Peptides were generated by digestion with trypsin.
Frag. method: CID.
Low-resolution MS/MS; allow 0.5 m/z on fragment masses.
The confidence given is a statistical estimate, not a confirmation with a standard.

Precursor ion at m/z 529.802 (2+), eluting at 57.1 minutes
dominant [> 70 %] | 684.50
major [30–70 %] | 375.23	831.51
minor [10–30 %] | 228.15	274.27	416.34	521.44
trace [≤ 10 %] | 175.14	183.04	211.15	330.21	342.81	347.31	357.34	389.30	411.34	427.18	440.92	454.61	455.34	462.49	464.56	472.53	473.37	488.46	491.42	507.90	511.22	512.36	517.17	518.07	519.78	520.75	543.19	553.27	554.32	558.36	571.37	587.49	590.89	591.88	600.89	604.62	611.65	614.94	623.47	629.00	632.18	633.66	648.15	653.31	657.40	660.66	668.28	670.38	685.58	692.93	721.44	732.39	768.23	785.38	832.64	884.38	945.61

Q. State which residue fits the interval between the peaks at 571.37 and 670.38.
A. Taking the difference yields 99.01, in agreement with valine (V), residue mass 99.07.

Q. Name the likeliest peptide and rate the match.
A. LNFPVVDVR
Est. probability: 0.99
Could also be: n/a

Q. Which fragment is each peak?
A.
  211.15 b2-NH3
  228.15 b2
  274.27 y2
  342.81 y6²⁺
  357.34 b3-H2O
  375.23 b3
  389.30 y3
  416.34 y7²⁺
  455.34 b4-NH3
  488.46 y4
  520.75 precursor-H2O²⁺
  553.27 b5-H2O
  571.37 b5
  587.49 y5
  670.38 b6
  684.50 y6
  685.58 y6+i
  785.38 b7
  831.51 y7
  832.64 y7+i

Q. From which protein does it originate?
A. EF-hand domain-containing protein (A0A8W8IG65), residues 447 to 455; number of other genes with the same peptide: 4.

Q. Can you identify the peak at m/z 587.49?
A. m/z 587.49: y5, the last 5 residues (VVDVR), charge 1+.

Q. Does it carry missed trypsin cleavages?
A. No missed sites.

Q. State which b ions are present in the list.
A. b2, b3, b5, b6 and b7.